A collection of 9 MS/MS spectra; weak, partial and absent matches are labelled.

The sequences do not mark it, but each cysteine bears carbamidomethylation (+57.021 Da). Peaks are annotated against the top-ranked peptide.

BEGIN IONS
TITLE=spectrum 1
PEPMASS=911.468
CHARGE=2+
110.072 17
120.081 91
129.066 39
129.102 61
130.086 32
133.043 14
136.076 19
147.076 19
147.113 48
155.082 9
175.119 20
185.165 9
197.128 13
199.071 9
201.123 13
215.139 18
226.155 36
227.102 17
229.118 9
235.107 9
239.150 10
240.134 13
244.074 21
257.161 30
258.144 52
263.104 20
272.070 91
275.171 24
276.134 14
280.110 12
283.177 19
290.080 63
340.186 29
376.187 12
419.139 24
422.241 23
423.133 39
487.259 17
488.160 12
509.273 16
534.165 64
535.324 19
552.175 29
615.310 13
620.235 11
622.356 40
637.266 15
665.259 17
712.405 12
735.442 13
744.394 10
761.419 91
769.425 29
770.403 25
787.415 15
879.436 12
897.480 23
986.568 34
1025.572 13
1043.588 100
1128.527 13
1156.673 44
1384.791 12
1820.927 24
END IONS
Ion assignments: 120.081 = Imm-F; 129.102 = y1-H2O+; 130.086 = y1-NH3+; 133.043 = Imm-C(cam); 147.113 = y1+; 155.082 = int. GP; 201.123 = int. DL-CO; 226.155 = int. PK; 227.102 = int. PE; 229.118 = int. DL; 235.107 = int. FD-CO; 257.161 = y2-H2O+; 258.144 = y2-NH3+; 263.104 = int. FD; 272.070 = b2-H2O+; 275.171 = y2+; 276.134 = int. FQ; 283.177 = int. GPK; 290.080 = b2+; 340.186 = int. PEL; 376.187 = int. FDL; 419.139 = b3-H2O+; 422.241 = y3+; 423.133 = int. CFD; 534.165 = b4-H2O+; 535.324 = y4+; 552.175 = b4+; 615.310 = int. PELFQ; 637.266 = a5+; 665.259 = b5+; 712.405 = int. PKPELF; 744.394 = y6-NH3+; 761.419 = y6+; 986.568 = y8+; 1025.572 = y9-H2O+; 1043.588 = y9+; 1156.673 = y10+; 1384.791 = y12+; 1820.927 = parent+
Sequence: ECFDLLGPKPELFQK selected as M+1
Confidence in the match: almost certain
Chemical formula: C84H129N19O24S
Cleavages seen: 11 of 14
From protein: Hemolin (LOC118275461, A0A9R0EXC1)

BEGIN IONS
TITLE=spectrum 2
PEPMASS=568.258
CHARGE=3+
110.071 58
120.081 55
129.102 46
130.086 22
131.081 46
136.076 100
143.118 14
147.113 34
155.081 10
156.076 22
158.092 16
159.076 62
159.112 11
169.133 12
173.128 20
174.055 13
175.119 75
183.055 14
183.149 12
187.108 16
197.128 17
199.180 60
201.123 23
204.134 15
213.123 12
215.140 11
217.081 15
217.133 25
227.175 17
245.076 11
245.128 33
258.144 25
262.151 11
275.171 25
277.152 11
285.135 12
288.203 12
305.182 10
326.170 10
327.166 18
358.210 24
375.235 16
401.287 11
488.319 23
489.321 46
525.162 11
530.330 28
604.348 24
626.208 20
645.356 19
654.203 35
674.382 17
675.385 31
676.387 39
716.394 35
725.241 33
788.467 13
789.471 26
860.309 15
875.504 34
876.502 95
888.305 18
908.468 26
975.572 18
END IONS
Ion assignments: 136.076 = Imm-Y; 158.092 = y1-NH3+; 175.119 = y1+; 288.203 = y2+; 401.287 = y3+; 525.162 = b5+; 530.330 = y4+; 626.208 = a6+; 645.356 = y5+; 654.203 = b6+; 716.394 = y6+; 725.241 = b7+; 860.309 = a8+; 888.305 = b8+
Sequence: NSVGEEAYVADELLR + a calcium ion in place of two protons (+37.947 Da) (site open)
Confidence in the match: highly likely

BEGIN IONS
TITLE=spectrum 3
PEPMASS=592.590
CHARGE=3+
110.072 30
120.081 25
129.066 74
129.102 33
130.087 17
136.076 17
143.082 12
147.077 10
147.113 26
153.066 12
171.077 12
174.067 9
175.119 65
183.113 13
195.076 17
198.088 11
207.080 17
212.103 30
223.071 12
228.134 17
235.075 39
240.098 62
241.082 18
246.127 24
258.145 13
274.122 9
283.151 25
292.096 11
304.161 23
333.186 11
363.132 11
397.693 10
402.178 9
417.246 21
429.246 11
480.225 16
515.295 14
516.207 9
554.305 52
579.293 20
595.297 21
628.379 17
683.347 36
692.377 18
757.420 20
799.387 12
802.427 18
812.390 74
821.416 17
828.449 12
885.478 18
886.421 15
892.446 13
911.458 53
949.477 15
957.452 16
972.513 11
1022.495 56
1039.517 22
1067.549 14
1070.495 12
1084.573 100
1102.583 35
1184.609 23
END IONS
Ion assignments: 110.072 = Imm-H; 175.119 = y1+; 240.098 = b2-H2O+; 241.082 = b2-NH3+; 304.161 = y2+; 363.132 = int. SM(+15.99)Q; 397.693 = y6-H2O++; 417.246 = y3+; 554.305 = y4+; 683.347 = y5+; 812.390 = y6+; 911.458 = y7+; 1022.495 = y8-NH3+; 1039.517 = y8+
Sequence: EQEDSM(+15.99)QVEEHIER selected as M+1
Confidence in the match: almost certain
Chemical formula: C70H111N21O31S
Cleavages seen: 8 of 13

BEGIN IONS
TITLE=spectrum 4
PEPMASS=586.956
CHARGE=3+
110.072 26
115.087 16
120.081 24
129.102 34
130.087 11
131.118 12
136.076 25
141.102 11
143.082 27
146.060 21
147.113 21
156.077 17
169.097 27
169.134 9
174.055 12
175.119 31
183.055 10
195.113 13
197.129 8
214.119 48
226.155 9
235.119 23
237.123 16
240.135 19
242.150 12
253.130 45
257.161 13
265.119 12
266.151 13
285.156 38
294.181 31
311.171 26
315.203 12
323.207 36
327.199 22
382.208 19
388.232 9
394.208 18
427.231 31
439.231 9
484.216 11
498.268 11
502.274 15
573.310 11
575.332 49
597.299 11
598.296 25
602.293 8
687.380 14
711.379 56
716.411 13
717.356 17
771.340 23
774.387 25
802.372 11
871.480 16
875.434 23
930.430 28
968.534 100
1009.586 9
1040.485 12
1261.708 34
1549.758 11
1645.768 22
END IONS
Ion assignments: 175.119 = y1+; 388.232 = y4+; 502.274 = y5+; 573.310 = y6+; 597.299 = b5+; 774.387 = y9+; 875.434 = y10+; 1645.768 = y16+
Sequence: LPDRDPW(+3.99)TGGSANAAAR
Confidence in the match: about even

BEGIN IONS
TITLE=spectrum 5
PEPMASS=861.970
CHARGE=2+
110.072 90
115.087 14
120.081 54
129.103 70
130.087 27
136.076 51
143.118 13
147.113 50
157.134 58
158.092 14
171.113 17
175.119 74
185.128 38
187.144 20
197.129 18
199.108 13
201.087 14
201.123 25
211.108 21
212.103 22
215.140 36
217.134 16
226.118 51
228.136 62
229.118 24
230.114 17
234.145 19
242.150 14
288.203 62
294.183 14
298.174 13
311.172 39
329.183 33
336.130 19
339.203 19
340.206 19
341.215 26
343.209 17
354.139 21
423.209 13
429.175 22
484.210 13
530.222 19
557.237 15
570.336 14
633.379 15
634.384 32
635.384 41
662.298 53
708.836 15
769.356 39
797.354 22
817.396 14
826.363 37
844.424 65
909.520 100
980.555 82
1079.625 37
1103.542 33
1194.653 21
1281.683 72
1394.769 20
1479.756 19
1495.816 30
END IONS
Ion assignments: 158.092 = y1-NH3+; 175.119 = y1+; 211.108 = b2-NH3+; 228.136 = b2+; 311.172 = b3-H2O+; 329.183 = b3+; 343.209 = y3+; 570.336 = y5+; 909.520 = y8+; 980.555 = y9+; 1079.625 = y10+; 1194.653 = y11+; 1281.683 = y12+; 1394.769 = y13+; 1495.816 = y14+
Sequence: VQTISDVAPIEVQPAR
Confidence in the match: almost certain
Chemical formula: C75H127N21O25
Cleavages seen: 10 of 15

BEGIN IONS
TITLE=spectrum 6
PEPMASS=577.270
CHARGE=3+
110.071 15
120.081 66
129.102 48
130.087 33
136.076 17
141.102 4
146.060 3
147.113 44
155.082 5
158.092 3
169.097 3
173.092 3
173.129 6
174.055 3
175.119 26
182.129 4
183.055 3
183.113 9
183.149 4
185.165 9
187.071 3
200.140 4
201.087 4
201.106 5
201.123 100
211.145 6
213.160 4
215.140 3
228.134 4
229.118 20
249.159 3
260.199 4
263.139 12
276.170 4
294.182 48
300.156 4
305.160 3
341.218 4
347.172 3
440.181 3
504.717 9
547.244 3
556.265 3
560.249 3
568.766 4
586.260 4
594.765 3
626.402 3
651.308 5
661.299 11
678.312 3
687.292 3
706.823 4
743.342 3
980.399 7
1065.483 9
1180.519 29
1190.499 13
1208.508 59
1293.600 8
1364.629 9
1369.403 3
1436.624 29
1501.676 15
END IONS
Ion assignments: 120.081 = Imm-F; 129.102 = y1-H2O+; 130.087 = y1-NH3+; 147.113 = y1+; 173.092 = int. AE-CO; 201.087 = int. AE; 201.123 = a2+; 228.134 = int. AVG; 229.118 = b2+; 276.170 = y2-H2O+; 294.182 = y2+; 300.156 = b3+; 594.765 = y12++; 651.308 = y13++; 706.823 = y14-H2O++; 1180.519 = a13+; 1190.499 = b13-H2O+; 1208.508 = b13+; 1436.624 = b15+; 1501.676 = y15+
Sequence: DLAEIGAAVGGSELDFK with a calcium ion in place of two protons (+37.947 Da) (unlocalised)
Confidence in the match: less likely

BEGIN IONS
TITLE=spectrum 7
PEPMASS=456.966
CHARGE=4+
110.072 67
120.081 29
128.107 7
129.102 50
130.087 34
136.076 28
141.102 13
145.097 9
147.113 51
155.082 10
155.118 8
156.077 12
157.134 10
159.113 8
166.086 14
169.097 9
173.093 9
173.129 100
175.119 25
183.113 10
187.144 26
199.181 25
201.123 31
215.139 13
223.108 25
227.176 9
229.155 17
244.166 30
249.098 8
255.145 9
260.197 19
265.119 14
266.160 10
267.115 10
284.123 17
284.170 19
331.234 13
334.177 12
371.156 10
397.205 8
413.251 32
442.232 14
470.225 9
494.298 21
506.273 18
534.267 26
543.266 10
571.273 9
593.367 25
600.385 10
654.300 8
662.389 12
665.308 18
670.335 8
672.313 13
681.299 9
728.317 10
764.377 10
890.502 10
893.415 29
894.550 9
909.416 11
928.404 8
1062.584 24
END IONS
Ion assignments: 110.072 = Imm-H; 129.102 = y1-H2O+; 130.087 = y1-NH3+; 141.102 = a2+; 147.113 = y1+; 169.097 = b2+; 266.160 = y2-H2O+; 284.123 = b3+; 284.170 = y2+; 397.205 = b4+; 506.273 = a5+; 534.267 = b5+; 543.266 = y4+; 654.300 = y5-H2O+; 665.308 = b6+; 672.313 = y5+; 764.377 = b7+; 893.415 = b8+
Sequence: PADLHMVEIM(+15.99)EMQHK
Confidence in the match: highly likely
Chemical formula: C77H125N21O24S3
Cleavages seen: 11 of 14

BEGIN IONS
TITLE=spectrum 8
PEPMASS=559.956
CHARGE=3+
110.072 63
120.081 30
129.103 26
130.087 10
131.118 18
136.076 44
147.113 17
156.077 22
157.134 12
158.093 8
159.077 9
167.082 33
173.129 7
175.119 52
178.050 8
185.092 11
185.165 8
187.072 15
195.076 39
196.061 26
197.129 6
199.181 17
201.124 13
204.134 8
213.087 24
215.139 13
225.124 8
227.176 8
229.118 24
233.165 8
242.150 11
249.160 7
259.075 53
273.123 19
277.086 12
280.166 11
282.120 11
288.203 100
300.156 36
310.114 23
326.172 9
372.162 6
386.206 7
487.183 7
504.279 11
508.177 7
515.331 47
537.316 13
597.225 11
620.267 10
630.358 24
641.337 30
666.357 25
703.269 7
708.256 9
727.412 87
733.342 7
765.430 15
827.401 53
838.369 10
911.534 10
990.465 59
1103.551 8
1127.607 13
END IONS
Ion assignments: 110.072 = Imm-H; 158.093 = y1-NH3+; 175.119 = y1+; 225.124 = b2-NH3+; 242.150 = b2+; 282.120 = int. GHS; 310.114 = int. N(+0.98)GH; 326.172 = int. LPD; 515.331 = y4+; 630.358 = y5+; 727.412 = y6+; 838.369 = b8+; 911.534 = y8+; 1127.607 = y10+
Sequence: LQN(+0.98)GHSEALPDIQVR
Confidence in the match: highly likely
Chemical formula: C71H116N22O25
Cleavages seen: 8 of 14

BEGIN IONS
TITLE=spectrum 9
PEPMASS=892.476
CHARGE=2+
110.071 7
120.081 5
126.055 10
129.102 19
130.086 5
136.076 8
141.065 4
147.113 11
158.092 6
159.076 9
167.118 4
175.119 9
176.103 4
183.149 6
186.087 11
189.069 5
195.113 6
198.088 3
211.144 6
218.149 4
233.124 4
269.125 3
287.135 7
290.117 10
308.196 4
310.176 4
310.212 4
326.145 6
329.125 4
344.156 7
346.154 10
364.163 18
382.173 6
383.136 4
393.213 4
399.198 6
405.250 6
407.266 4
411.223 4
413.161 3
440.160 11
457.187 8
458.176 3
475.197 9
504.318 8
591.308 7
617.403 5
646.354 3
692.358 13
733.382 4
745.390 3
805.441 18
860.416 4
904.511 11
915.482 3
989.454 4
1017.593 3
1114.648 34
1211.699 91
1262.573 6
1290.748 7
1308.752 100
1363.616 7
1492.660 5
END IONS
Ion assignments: 129.102 = y1-H2O+; 130.086 = y1-NH3+; 141.065 = int. GT-H2O; 147.113 = y1+; 158.092 = int. GQ-CO; 159.076 = int. GT; 167.118 = int. PP-CO; 183.149 = int. PL-CO; 186.087 = int. GQ; 189.069 = b2+; 195.113 = int. PP; 211.144 = int. PL; 218.149 = y2+; 269.125 = int. TGQ-H2O; 287.135 = int. TGQ; 290.117 = b3+; 308.196 = int. PPL; 310.212 = int. PLV; 329.125 = b4-H2O+; 344.156 = int. GTGQ; 405.250 = int. PPPL; 407.266 = int. PPLV; 457.187 = b5-H2O+; 475.197 = b5+; 504.318 = int. PPPLV; 591.308 = y6+; 617.403 = int. PPPLVL; 692.358 = y7+; 805.441 = y8+; 904.511 = y9+; 1017.593 = y10+; 1114.648 = y11+; 1211.699 = y12+; 1290.748 = y13-H2O+; 1308.752 = y13+
Sequence: MGTGQPPPLVLTGNTTAK selected as M+1
Confidence in the match: almost certain
Chemical formula: C77H131N21O25S
Cleavages seen: 12 of 17

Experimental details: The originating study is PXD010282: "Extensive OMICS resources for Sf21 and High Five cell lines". Species in the dataset: Spodoptera frugiperda and Trichoplusia ni. The proteins were cleaved with trypsin. The software merged each recognised isotope cluster into one peak at charge 1.